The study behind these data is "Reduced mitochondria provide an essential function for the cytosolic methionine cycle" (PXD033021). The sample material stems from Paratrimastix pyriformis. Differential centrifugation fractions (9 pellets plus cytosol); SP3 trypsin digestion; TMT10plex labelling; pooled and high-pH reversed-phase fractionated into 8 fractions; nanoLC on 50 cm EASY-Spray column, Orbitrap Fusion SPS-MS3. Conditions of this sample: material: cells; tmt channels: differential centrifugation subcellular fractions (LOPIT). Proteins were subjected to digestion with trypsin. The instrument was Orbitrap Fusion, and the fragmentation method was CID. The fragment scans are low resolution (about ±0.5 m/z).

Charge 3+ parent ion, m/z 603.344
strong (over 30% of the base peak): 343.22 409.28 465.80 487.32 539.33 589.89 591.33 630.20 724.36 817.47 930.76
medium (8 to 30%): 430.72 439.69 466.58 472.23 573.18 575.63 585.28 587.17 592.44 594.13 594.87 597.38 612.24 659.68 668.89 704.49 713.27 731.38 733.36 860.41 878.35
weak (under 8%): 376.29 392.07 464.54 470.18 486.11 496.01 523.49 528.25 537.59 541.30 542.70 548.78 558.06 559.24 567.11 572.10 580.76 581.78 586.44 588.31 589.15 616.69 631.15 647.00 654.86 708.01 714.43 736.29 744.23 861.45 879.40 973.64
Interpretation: (+229.16)-LPTYLIFTGTEPAR
ID confidence: 0.99
PTMs: a TMT 6/10/11-plex tag on the N-terminus | Elemental formula: C82[13C]4H135N18[15N]O23 | Calculated mass: 1807.0083 Da | Bond coverage: 8 of 13 | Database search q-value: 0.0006 | Neutral mass: 1807.010 Da
Peaks accounted for: 343.22 (y3 or b1) | 409.28 (b5^2+) | 430.72 (y8-H2O^2+) | 439.69 (y8^2+) | 465.80 (b6^2+) | 472.23 (y4) | 539.33 (b7^2+) | 541.30 (b3) | 573.18 (y5) | 589.89 (b8^2+) | 597.38 (precursor-H2O^3+) | 612.24 (y6-H2O) | 630.20 (y6) | 631.15 (y6 M+1) | 668.89 (b10^2+) | 704.49 (b4) | 724.36 (b11-H2O^2+ or y13-H2O^2+) | 731.38 (y7) | 733.36 (y13^2+ or b11^2+) | 817.47 (b5 or b13^2+) | 860.41 (y8-H2O) | 861.45 (y8-H2O M+1) | 878.35 (y8) | 879.40 (y8 M+1)